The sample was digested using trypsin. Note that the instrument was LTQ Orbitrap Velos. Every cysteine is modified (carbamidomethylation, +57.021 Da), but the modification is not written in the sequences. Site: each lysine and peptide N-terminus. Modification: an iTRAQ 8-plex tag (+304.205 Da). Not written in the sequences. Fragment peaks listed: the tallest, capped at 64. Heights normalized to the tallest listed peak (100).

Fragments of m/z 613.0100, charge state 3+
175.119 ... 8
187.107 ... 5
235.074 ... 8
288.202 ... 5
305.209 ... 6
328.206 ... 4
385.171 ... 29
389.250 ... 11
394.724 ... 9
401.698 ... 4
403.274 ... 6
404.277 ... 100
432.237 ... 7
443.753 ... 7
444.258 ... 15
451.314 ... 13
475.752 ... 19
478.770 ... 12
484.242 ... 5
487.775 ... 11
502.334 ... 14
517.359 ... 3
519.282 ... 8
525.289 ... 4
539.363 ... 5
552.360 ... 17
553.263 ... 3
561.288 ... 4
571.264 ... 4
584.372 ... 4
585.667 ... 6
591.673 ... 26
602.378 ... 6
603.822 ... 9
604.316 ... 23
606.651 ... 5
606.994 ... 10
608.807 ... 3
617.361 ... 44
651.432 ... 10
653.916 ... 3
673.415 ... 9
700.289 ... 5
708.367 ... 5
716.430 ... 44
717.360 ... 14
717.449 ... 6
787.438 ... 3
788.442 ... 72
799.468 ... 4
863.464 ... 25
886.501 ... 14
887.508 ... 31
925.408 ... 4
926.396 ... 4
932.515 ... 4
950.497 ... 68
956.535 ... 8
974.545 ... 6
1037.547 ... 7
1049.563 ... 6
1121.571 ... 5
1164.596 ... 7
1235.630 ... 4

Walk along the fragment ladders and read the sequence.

The precursor, m/z 613.0100 with charge state 3+, has neutral mass 1836.008 Da.

We read the y series from the C-terminus, starting from water plus a proton (19.018):
y1 175.119: +156.101 = R
y2 288.202: +113.083 = L/I
y3 389.250: +101.048 = T
y4 502.334: +113.084 = L/I
y5 617.361: +115.027 = D
y6 716.430: +99.069 = V
y7 863.464: +147.034 = M(+15.99)
y8 950.497: +87.033 = S
y9 1049.563: +99.066 = V
y10 1164.596: +115.033 = D
y11 1235.630: +71.034 = A
Subtracting the last y ion from MH+: 601.39 = a gap (residues unknown)

Reading the b ions from the N-terminus, with a proton (1.007) as the start:
b1 404.277: +403.270 = V with the terminal +304.21
b3 602.378: +198.101 = possibly P + T (order not shown)
b4 673.415: +71.037 = A
b5 788.442: +115.027 = D
b6 887.508: +99.066 = V
b7 974.545: +87.037 = S
b8 1121.571: +147.026 = M(+15.99)

These singly charged ions give only part of the sequence: V(198.101 Da)ADVSM(+15.99)VDLTLR. L stands for leucine or isoleucine, which have the same mass.

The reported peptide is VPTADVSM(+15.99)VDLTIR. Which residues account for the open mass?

PT weighs 198.100, for the gap of 198.101.
Its calculated mass is 1835.997 Da, and the precursor gives 1836.008.

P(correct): 99%
Explained peaks:
175.12  y1
187.11  int. VS
235.07  int. SM(+15.99)
288.20  y2
385.17  int. PTAD
389.25  y3
404.28  b1
432.24  y7++
443.75  y8-CH4SO++
475.75  y8++
484.24  int. PTADV
502.33  y4
525.29  y9++
584.37  b3-H2O
591.67  precursor-CH4SO+++
602.38  b3
606.99  precursor-H2O+++
617.36  y5
673.42  b4
708.37  y13-H2O++
716.43  y6
717.36  y13++
788.44  b5
799.47  y7-CH4SO
863.46  y7
886.50  y8-CH4SO
887.51  b6
950.50  y8
956.54  b7-H2O
974.55  b7
1049.56  y9
1121.57  b8
1164.60  y10
1235.63  y11